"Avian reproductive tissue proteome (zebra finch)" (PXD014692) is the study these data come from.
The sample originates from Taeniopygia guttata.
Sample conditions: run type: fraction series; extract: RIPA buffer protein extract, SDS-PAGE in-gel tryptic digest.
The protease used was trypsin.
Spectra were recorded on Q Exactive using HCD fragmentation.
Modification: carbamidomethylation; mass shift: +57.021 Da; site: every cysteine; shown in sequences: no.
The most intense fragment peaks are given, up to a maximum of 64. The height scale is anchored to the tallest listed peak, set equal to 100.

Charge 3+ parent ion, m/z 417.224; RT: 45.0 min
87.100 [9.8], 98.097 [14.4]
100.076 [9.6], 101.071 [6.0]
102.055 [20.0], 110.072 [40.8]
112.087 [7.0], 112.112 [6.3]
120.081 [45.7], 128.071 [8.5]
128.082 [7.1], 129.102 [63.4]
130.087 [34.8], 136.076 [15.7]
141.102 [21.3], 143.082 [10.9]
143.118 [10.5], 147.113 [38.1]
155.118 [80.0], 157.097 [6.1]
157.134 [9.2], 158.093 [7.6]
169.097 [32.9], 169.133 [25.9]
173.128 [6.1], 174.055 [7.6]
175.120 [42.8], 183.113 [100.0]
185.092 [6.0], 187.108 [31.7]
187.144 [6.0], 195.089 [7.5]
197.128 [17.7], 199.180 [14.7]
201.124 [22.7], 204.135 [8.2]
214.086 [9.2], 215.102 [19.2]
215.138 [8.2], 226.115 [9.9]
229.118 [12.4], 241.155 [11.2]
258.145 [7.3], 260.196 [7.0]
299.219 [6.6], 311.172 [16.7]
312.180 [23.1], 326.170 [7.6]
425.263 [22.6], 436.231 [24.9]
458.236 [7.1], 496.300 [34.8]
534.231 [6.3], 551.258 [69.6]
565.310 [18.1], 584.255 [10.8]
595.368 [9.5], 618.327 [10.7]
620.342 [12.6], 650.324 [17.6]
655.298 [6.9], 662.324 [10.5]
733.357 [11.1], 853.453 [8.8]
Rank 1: APVEQ(+0.98)EVAIHR (prob. 0.95)
Calculated monoisotopic mass: 1248.6463 Da
Share of listed intensity explained: 24%
Backbone bonds with an ion: 7 of 10
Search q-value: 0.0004
Species: Taeniopygia guttata
Peak identities: {"102.055": "imm(E)", "110.072": "imm(H)", "112.087": "imm(R-NH3)", "141.102": "a_2", "158.093": "y_1-NH3", "169.097": "b_2", "175.120": "y_1", "312.180": "y_2", "326.170": "internal PVE", "425.263": "y_3", "496.300": "y_4", "584.255": "internal PVEQ(+0.98)E", "595.368": "y_5", "655.298": "b_6", "853.453": "y_7"}